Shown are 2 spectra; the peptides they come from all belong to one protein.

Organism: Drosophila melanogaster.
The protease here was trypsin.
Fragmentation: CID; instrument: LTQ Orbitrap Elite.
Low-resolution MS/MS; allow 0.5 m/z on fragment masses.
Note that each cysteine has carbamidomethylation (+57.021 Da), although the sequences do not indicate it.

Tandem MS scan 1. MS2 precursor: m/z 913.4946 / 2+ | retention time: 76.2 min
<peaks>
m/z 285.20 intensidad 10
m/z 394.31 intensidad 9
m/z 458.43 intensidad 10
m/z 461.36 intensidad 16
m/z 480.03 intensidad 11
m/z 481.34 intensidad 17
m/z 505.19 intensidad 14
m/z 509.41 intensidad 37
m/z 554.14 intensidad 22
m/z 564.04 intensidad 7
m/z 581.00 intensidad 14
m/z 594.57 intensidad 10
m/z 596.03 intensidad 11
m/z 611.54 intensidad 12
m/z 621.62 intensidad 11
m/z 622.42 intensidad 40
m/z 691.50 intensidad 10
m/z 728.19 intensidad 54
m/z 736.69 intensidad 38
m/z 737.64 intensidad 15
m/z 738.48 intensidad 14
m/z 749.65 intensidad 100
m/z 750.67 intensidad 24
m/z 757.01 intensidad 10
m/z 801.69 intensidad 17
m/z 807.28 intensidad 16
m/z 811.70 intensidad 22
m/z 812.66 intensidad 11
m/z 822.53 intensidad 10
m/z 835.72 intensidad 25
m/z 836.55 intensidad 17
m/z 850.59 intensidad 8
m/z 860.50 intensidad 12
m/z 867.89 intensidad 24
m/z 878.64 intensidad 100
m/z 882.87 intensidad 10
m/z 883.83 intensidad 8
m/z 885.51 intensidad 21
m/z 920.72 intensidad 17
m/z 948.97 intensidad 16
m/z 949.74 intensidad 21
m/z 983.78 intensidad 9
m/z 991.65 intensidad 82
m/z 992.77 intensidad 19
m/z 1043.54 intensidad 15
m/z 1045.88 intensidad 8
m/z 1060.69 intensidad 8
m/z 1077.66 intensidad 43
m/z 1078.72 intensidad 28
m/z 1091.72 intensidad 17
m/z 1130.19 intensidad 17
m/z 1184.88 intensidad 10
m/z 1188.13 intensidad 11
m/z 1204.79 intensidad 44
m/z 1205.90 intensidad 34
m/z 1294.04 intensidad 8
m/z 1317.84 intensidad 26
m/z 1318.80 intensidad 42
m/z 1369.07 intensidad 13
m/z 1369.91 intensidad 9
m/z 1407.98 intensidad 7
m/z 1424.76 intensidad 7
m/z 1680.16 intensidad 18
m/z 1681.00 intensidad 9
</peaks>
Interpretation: (-17.03)-QLFHLNVIEPFSGTLK (very strong, 99%)
Fragment assignments: 749.65: y7+, 878.64: y8+, 991.65: y9+, 1204.79: y11+, 1317.84: y12+, 728.19: y13++, 801.69: y14++, 509.41: b4+, 622.42: b5+, 736.69: b6+, 835.72: b7+, 1077.66: b9+, 1680.16: b15+, 860.50: y8-H2O+, 1060.69: b9-NH3+, 481.34: a4+, 594.57: a5+, 920.72: a8+, 1294.04: a11+, 737.64: b6+ 13C, 750.67: y7+ 13C, 836.55: b7+ 13C, 992.77: y9+ 13C, 1078.72: b9+ 13C, 1205.90: y11+ 13C, 1681.00: b15+ 13C

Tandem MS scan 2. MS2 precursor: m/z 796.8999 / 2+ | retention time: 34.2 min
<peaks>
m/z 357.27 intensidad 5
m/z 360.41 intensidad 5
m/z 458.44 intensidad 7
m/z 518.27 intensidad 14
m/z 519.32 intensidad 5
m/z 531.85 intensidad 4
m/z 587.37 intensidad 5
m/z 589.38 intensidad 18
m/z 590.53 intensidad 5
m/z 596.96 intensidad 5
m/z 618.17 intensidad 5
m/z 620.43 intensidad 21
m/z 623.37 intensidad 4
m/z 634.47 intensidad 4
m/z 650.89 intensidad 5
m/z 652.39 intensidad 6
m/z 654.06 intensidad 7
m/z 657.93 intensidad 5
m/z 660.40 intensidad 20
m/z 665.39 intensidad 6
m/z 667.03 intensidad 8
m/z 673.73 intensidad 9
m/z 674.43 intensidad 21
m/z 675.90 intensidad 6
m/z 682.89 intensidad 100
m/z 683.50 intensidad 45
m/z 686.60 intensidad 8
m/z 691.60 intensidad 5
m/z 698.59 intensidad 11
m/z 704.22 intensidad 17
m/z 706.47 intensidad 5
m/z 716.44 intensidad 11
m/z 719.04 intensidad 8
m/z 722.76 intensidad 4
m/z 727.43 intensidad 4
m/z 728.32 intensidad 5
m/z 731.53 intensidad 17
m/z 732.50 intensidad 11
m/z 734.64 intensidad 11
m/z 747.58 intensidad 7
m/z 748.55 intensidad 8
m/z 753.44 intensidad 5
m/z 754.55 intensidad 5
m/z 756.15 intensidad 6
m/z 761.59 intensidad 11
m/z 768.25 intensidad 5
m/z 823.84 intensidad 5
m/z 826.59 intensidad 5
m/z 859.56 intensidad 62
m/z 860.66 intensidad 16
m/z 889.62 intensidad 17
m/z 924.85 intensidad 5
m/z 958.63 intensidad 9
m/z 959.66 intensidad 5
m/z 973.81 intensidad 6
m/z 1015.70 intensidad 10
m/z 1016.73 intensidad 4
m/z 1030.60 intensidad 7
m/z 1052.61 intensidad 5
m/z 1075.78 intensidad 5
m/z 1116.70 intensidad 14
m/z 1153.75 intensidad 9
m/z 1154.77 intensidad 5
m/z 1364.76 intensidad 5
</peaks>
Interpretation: VEPNTYIGVGNSTNK (very strong, 99%)
Fragment assignments: 620.43: y6+, 360.41: y7++, 889.62: y9+, 1052.61: y10+, 1153.75: y11+, 634.47: y12++, 1364.76: y13+, 682.89: y13++, 747.58: y14++, 704.22: b6+, 1030.60: b10+, 686.60: b6-H2O+, 1116.70: a11+, 1154.77: y11+ 13C

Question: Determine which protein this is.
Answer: Dosage compensation regulator mle (mle, P24785).

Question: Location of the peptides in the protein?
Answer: VEPNTYIGVGNSTNK (39-53), QLFHLNVIEPFSGTLK (238-253).

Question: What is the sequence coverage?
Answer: Sequence coverage: 31/1293 residues, 2%.